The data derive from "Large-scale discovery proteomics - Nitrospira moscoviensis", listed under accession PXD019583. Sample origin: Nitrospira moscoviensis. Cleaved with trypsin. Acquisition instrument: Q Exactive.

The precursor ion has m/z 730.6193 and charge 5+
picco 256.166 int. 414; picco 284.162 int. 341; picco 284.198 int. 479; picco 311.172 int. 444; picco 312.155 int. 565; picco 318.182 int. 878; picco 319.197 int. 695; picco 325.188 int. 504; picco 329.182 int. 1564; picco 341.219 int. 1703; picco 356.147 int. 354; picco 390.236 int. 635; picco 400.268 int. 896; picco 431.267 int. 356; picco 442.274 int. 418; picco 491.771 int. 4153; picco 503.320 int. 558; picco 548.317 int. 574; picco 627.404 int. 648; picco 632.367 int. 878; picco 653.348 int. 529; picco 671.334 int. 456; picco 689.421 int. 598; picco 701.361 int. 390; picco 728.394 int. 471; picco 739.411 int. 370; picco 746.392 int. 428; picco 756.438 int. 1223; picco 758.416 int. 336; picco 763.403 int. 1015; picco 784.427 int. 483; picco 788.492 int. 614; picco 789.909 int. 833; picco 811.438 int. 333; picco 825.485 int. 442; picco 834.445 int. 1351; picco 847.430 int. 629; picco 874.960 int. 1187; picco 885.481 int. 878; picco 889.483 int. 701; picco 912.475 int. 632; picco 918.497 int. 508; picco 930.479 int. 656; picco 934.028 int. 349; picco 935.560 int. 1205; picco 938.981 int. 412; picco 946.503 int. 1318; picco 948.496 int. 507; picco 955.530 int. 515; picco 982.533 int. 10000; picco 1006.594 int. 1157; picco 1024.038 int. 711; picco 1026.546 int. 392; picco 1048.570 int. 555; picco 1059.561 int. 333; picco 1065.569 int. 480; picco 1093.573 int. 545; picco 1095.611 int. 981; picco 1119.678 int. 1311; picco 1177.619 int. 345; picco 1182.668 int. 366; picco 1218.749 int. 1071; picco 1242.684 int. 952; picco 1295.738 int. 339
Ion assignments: 400.27 is y3, 627.40 is y5, 756.44 is y6, 885.48 is y7, 982.53 is y8, 491.77 is y8(2+), 1095.61 is y9, 548.32 is y9(2+), 1242.68 is y10, 329.18 is b3, 442.27 is b4, 758.42 is b7, 739.41 is y6-NH3, 311.17 is b3-H2O, 312.16 is b3-NH3, 811.44 is b8-H2O, 256.17 is int ALA, 284.20 is int VAL, 318.18 is int AVF, 325.19 is int NLP, 341.22 is int LNI, 356.15 is int PEE, 431.27 is int LAVF
Top candidate: TLNITQSAIGKPNKWTTVVALAVFIPEENLPKR - 0.90
Intensity explained: 52%; Cleavages seen: 10 of 32; Species: Nitrospira moscoviensis
Apparently also in the isolation window: IYDRGELVFPDVIEVFHPQVITM(ox)GK [z=4] - 847.43 is b7, 889.48 is y8, 946.50 is b8, 1026.55 is y9, 1093.57 is b9